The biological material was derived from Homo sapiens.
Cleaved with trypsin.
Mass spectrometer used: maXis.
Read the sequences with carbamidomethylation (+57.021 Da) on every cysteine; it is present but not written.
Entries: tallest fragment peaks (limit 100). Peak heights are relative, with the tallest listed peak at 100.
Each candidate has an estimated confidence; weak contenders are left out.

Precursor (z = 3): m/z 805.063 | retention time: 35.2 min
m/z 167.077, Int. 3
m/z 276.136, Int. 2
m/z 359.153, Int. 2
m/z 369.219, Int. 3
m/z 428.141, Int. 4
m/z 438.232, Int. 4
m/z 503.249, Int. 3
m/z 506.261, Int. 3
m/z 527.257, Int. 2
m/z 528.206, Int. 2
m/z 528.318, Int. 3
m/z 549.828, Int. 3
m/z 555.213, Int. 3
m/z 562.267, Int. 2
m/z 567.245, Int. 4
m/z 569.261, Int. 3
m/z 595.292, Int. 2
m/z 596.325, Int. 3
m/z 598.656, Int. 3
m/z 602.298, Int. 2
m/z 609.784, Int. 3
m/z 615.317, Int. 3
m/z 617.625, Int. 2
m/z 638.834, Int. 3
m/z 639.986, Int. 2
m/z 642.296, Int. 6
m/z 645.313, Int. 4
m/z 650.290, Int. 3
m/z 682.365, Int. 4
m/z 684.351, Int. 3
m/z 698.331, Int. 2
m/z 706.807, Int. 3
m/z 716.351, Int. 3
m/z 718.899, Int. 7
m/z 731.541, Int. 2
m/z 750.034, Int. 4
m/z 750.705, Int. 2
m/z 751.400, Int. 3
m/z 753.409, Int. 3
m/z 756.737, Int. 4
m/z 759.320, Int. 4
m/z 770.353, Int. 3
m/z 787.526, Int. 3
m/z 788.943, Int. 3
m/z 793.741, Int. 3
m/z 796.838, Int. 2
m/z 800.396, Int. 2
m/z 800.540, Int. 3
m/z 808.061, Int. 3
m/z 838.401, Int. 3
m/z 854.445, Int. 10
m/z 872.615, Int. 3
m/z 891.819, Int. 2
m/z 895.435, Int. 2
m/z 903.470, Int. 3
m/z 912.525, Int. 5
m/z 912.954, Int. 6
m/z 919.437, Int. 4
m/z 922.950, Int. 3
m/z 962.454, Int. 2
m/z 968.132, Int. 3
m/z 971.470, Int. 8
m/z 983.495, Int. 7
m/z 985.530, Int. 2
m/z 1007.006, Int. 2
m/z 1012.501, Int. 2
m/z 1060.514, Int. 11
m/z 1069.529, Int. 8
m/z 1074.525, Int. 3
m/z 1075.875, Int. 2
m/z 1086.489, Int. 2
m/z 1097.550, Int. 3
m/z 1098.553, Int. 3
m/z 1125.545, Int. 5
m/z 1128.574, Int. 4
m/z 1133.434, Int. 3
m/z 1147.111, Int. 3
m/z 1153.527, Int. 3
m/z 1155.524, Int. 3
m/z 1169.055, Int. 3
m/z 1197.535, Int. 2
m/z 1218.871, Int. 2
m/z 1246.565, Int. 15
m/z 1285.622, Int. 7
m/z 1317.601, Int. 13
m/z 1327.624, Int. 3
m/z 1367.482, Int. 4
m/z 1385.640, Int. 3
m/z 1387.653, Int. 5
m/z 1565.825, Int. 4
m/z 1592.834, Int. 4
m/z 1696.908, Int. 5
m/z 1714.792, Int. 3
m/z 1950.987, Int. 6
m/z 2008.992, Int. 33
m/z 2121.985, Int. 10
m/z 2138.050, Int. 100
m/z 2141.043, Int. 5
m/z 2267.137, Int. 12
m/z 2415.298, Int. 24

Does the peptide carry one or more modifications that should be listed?
No, there is none to report.

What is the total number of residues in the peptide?
It contains 21 residues.

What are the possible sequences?
  FQEGQEEERLALETALMYGAK: secure

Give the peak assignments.
y19 at 2138.050 | y18 at 2008.992 | b10 at 1246.565 | b11 at 1317.601 | y19-H2O++ at 1060.514 | b18-NH3 at 2121.985 | y8 at 854.445 | y19++ at 1069.529 | y13++ at 718.899 | y9 at 983.495 | b20-NH3++ at 1125.545 | y4 at 438.232 | y6 at 682.365 | b9++ at 567.245 | y14 at 1565.825 | b16++ at 922.950 | b15-NH3 at 1714.792 | y7 at 753.409 | y16-H2O++ at 903.470 | b11-H2O++ at 650.290 | b2 at 276.136

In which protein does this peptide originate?
Coagulation factor XIII A chain (F13A1, P00488), residues 484 to 504.